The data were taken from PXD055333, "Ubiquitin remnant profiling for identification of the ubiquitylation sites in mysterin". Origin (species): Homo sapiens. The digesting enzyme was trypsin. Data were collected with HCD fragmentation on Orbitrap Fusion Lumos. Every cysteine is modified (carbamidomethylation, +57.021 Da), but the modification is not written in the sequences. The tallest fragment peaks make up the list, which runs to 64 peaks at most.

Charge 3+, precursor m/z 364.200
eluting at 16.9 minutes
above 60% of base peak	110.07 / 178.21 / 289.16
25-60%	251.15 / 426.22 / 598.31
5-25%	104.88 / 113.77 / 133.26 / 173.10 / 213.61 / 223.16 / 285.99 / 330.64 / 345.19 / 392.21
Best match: HLK(+114.04)ATHGGR (confidence 99%)
Mods: a diglycine remnant of ubiquitin on K3; Molecular formula: C45H75N19O13; Theoretical neutral mass: 1089.5792 Da; Intensity explained: 63%; Bond coverage: 4 of 8; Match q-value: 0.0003; Protein: Adenine phosphoribosyltransferase (APRT, P07741); Location: 49-57; Species: Homo sapiens; Observed mass: 1089.578 Da; Residues whose order the peaks leave open: H1-L2, A4-T5, G7-R9
Assignments:
110.07 → imm(H)
289.16 → y3
251.15 → b2
426.22 → y4
598.31 → y6
223.16 → a2
213.61 → y4++